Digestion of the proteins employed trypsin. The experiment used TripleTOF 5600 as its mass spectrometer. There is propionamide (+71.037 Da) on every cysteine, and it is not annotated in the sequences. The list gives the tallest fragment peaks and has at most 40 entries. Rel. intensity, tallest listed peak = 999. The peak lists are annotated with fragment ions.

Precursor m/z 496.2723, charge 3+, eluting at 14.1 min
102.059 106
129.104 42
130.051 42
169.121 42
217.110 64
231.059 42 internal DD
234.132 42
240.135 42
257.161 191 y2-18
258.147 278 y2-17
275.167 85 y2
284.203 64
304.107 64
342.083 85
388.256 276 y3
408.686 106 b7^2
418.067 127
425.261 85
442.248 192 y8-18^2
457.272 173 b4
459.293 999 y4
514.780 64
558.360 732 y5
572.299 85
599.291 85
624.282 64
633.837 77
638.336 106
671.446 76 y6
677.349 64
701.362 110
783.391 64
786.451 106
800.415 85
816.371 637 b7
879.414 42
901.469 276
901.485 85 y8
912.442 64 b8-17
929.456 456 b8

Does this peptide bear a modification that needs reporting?
No.

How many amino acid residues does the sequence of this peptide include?
It contains 13 residues.

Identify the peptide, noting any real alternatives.
SKQLEDDLVALQK (99%)

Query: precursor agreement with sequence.
From the calculated m/z, 496.2752, an error of -5.9 ppm follows.

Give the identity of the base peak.
The peak at m/z 459.293 is the ion y4, which here means the last 4 residues (ALQK), charge 1+.

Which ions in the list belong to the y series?
y2, y3, y4, y5, y6 and y8.

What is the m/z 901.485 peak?
m/z 901.485 is labelled y8, which refers to the last 8 residues (DDLVALQK), charge 1+.